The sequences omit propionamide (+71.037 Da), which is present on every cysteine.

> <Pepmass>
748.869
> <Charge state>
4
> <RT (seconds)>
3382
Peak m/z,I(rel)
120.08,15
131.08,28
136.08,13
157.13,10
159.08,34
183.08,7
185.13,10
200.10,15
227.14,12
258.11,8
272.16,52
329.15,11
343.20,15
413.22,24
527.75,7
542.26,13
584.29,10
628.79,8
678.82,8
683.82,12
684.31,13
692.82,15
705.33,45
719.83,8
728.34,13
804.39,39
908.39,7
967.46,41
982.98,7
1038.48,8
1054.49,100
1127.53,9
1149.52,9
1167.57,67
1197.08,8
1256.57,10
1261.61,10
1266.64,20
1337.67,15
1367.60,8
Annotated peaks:
y3 +HEK	413.22
y4 +E	542.26
y5 +Y	705.33
y6 +V	804.39
y7 +Y	967.46
y8 +S	1054.49
y8++	527.75
y9 +L	1167.57
y9++	584.29
y10 +V	1266.64
y11 +A	1337.67
y17++	982.98
y21++	1197.08
y22++ +E	1261.61
b2 +SA	159.08
b3 +L	272.16
b4 +A	343.20
a2	131.08
int(AL-CO)	157.13
int(AL)	185.13
int(AQ)	200.10
int(QE)	258.11
int(AQE)	329.15
imm(F)	120.08
imm(Y)	136.08
Peptide call: SALAQEATQQHGTQGFAVLSYVYEHEK, probability 0.99
Modified residues: none
Matched intensity: 81%
Bond coverage: 15 of 26
Neutral mass: 2991.447 Da
Order taken from the database: S1-A2, A7-Q10, H11-F16, H25-K27

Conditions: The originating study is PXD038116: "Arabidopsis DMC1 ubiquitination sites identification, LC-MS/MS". Sample details: organism: Arabidopsis thaliana; material: recombinant DMC1 protein purified from Escherichia coli; treatment: in vitro ubiquitination assay. The proteins had been digested by trypsin. Spectrometer: Orbitrap Fusion Lumos.